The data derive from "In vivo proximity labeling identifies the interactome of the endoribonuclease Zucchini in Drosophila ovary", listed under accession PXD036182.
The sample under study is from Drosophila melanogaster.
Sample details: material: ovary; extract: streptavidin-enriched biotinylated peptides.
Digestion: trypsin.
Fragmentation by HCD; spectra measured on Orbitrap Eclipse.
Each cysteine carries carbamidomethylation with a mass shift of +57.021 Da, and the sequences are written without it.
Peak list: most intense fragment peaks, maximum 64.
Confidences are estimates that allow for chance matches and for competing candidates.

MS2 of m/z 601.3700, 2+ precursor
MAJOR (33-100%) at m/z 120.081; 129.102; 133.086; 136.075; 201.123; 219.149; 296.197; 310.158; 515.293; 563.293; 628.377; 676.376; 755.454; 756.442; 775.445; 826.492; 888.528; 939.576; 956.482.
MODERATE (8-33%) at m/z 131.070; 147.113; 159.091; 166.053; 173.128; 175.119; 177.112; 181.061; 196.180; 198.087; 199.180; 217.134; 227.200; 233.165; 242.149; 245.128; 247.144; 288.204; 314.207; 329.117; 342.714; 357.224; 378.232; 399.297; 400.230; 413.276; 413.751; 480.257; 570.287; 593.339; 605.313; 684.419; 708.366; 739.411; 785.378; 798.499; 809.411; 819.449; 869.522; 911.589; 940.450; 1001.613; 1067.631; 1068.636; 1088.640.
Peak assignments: {"136.075": "immonium Y", "173.128": "a2", "175.119": "y1", "201.123": "b2", "296.197": "b3-H2O", "314.207": "b3", "400.230": "y4", "413.276": "int. SLIV", "563.293": "y5", "676.376": "y6", "775.445": "y7", "888.528": "y8", "1001.613": "y9", "1088.640": "y10"}
Best hit: LSLIVLYGPAR
Chance of being right: 0.99
Chemical formula: C57H96N14O14; Monoisotopic mass: 1200.7230 Da; Intensity explained: 27%; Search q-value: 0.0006; Cleavage: one end was not made by the enzyme; Residues whose order the peaks leave open: G8-A10